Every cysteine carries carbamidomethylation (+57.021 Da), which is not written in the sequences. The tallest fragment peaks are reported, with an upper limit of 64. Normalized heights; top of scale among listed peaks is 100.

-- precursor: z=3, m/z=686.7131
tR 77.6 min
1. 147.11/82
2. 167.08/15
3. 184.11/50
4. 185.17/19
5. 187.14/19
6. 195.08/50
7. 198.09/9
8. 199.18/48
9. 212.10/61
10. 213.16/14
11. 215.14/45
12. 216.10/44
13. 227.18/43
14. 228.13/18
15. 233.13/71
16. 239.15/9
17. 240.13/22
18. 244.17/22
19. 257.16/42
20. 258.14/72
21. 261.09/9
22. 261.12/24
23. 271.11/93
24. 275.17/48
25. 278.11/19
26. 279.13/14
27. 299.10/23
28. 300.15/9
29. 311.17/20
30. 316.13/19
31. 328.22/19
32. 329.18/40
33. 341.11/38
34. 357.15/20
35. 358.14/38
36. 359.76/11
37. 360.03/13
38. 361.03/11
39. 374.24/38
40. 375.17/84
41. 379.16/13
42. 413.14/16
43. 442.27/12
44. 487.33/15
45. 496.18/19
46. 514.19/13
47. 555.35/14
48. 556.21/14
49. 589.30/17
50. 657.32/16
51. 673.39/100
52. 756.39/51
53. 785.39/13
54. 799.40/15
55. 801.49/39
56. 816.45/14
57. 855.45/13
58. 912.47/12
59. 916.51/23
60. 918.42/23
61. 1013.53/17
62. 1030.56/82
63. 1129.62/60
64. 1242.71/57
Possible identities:
#1 NPYNTLILVNDKGEIVQK 99%
PTMs: none; Chemical formula: C92H152N24O29; Monoisotopic mass: 2057.1157 Da; Error: +0.9 ppm; Protein match: Aliphatic amidase (amiE, O25067); Protein positions: 113-130; Species: Helicobacter pylori; Neutral mass: 2057.117 Da; Order not shown by the fragments: N1-P2, N4-I7, G13-E14
Annotated peaks:
1. 147.11/82 = y1
2. 167.08/15 = none
3. 184.11/50 = a2
4. 185.17/19 = int(LV-CO)
5. 187.14/19 = int(TL-CO)
6. 195.08/50 = b2-NH3
7. 198.09/9 = int(NT-H2O)
8. 199.18/48 = int(LI-CO)
9. 212.10/61 = b2
10. 213.16/14 = int(LV)
11. 215.14/45 = int(TL)
12. 216.10/44 = int(NT)
13. 227.18/43 = int(LI)
14. 228.13/18 = int(VQ)
15. 233.13/71 = int(PY-CO)
16. 239.15/9 = none
17. 240.13/22 = none
18. 244.17/22 = y4(2+)
19. 257.16/42 = y2-H2O
20. 258.14/72 = y2-NH3
21. 261.09/9 = none
22. 261.12/24 = int(PY)
23. 271.11/93 = none
24. 275.17/48 = y2
25. 278.11/19 = int(YN)
26. 279.13/14 = none
27. 299.10/23 = none
28. 300.15/9 = int(GEI)
29. 311.17/20 = none
30. 316.13/19 = none
31. 328.22/19 = int(TLI)
32. 329.18/40 = int(NTL)
33. 341.11/38 = none
34. 357.15/20 = b3-H2O
35. 358.14/38 = b3-NH3
36. 359.76/11 = none
37. 360.03/13 = none
38. 361.03/11 = none
39. 374.24/38 = y3
40. 375.17/84 = b3
41. 379.16/13 = int(YNT)
42. 413.14/16 = none
43. 442.27/12 = int(NTLI)
44. 487.33/15 = y4
45. 496.18/19 = none
46. 514.19/13 = none
47. 555.35/14 = none
48. 556.21/14 = none
49. 589.30/17 = int(PYNTL)
50. 657.32/16 = none
51. 673.39/100 = y6
52. 756.39/51 = none
53. 785.39/13 = none
54. 799.40/15 = b7-NH3
55. 801.49/39 = y7
56. 816.45/14 = none
57. 855.45/13 = none
58. 912.47/12 = b8-NH3
59. 916.51/23 = y8
60. 918.42/23 = none
61. 1013.53/17 = y9-NH3
62. 1030.56/82 = y9
63. 1129.62/60 = y10
64. 1242.71/57 = y11

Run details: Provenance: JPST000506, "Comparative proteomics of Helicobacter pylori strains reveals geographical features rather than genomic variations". Recorded for this sample: organism: Helicobacter pylori. Cleavage enzyme: trypsin.